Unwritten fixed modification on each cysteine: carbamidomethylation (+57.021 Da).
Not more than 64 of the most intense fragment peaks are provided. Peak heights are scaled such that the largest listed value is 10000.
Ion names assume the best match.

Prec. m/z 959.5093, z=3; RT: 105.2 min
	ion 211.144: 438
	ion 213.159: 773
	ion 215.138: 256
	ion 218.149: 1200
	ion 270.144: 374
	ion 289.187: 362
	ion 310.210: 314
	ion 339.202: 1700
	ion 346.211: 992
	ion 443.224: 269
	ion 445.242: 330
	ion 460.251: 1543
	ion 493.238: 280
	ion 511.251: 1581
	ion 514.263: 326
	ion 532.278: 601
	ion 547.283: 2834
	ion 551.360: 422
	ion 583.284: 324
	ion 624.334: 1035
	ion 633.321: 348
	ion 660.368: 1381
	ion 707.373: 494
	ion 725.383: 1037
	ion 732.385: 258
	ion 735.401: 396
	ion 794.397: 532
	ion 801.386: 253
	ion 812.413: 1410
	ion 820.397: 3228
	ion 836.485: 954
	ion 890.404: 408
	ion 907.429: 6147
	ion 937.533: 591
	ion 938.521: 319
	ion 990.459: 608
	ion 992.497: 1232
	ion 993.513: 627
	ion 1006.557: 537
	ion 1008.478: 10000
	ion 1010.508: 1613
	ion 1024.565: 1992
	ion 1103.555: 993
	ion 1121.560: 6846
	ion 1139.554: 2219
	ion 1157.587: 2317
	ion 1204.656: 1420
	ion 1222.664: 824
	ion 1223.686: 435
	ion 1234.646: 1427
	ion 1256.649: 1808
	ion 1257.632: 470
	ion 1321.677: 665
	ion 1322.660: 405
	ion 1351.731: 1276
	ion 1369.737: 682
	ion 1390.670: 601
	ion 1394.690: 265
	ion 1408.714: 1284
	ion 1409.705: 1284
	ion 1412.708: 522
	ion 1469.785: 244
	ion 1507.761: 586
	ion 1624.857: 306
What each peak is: 218.149 (y2); 289.187 (y3); 346.211 (y4); 460.251 (y5); 547.283 (y6); 660.368 (y7); 820.397 (y8); 907.429 (y9); 1008.478 (y10); 1121.560 (y11); 1234.646 (y12); 1321.677 (y13); 1408.714 (y14); 1507.761 (y15); 213.159 (b2); 310.210 (b3); 551.360 (b5); 836.485 (b8); 937.533 (b9); 1024.565 (b10); 1222.664 (b12); 1369.737 (b13); 443.224 (y5-NH3); 890.404 (y9-NH3); 990.459 (y10-H2O); 1103.555 (y11-H2O); 1006.557 (b10-H2O); 1204.656 (b12-H2O); 1351.731 (b13-H2O); 1624.857 (b16-H2O); 211.144 (int. PL); 215.138 (int. IT); 339.202 (int. PLQ); 445.242 (int. PTFV); 511.251 (int. PLQGD); 532.278 (int. PTFVS); 624.334 (int. PLQGDI)
Interpretation: IVPLQGDITSPTFVSSLLTSCLSNGAAK
Certainty: 0.99
Lower-ranked matches: n/a
Monoisotopic mass: 2875.5001 Da
Mass error: +2.1 ppm
Share of listed intensity explained: 74%
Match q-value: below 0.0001
Observed mass: 2875.506 Da

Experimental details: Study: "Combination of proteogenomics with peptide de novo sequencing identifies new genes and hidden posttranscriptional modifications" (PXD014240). Species sampled: Sordaria macrospora. Sample conditions: strain: R19027 (wild type); genotype: wild type; genome: PRJNA391581; material: mycelium; time: 7 days; medium: BMM liquid medium; method: trypsin digestion, pH 8. The proteins had been digested by trypsin.